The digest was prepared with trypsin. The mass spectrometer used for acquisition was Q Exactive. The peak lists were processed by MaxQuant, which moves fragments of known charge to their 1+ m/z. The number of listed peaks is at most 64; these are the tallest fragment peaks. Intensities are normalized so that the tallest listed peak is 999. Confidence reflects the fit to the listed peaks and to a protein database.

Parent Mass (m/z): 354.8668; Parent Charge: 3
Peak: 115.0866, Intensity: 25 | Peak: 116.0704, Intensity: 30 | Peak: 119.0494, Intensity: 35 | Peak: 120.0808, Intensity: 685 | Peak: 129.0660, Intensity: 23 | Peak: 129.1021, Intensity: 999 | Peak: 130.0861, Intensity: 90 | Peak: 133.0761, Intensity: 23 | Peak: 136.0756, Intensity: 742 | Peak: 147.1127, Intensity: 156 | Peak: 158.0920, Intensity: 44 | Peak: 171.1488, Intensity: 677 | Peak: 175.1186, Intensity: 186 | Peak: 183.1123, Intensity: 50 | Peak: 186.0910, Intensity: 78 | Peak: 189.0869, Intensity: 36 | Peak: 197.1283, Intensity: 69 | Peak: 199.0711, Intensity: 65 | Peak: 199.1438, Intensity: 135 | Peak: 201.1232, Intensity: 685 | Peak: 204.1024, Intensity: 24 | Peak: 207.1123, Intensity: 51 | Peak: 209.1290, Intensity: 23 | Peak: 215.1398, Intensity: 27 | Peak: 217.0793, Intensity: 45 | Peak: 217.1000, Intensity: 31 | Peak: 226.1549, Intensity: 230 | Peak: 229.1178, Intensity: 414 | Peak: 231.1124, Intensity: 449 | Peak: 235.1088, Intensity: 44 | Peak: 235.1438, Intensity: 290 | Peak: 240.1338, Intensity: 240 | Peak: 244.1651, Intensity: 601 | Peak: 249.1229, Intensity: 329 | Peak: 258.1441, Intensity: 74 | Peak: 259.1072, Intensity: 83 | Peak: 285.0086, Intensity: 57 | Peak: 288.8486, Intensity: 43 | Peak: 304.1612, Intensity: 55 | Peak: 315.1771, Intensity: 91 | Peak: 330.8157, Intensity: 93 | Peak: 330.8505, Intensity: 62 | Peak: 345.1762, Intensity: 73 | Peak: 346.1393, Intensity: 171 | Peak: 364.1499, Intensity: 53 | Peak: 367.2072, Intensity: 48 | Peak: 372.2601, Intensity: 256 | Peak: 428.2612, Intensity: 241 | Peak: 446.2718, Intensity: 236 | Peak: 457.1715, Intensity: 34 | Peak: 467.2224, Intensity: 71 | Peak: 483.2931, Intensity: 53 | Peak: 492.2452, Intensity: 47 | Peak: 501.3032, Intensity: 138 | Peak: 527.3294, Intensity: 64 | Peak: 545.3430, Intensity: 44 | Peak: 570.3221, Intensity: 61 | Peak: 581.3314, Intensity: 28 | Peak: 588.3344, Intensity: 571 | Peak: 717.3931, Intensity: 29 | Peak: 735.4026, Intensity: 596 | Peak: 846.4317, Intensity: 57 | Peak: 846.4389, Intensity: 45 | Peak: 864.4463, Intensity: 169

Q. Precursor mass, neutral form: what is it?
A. Taking the proton mass 1.00728 off the m/z and then multiplying by 3 gives 1061.579 Da.

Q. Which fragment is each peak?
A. [(120.0808, "imm F"), (129.1021, "y1-H2O"), (130.0861, "y1-NH3"), (147.1127, "y1"), (171.1488, "a2"), (199.1438, "b2"), (226.1549, "y2-H2O"), (244.1651, "y2"), (345.1762, "internal-SEK"), (346.1393, "internal-EFS-H2O"), (364.1499, "internal-EFS"), (372.2601, "y3"), (483.2931, "y4-H2O"), (492.2452, "internal-FSEK"), (501.3032, "y4"), (570.3221, "y5-H2O"), (588.3344, "y5"), (717.3931, "y6-H2O"), (735.4026, "y6"), (846.4389, "y7-H2O"), (864.4463, "y7")]

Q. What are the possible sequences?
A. VVEFSEKPK
Confidence: 0.99

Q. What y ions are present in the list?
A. y1, y2, y3, y4, y5, y6 and y7.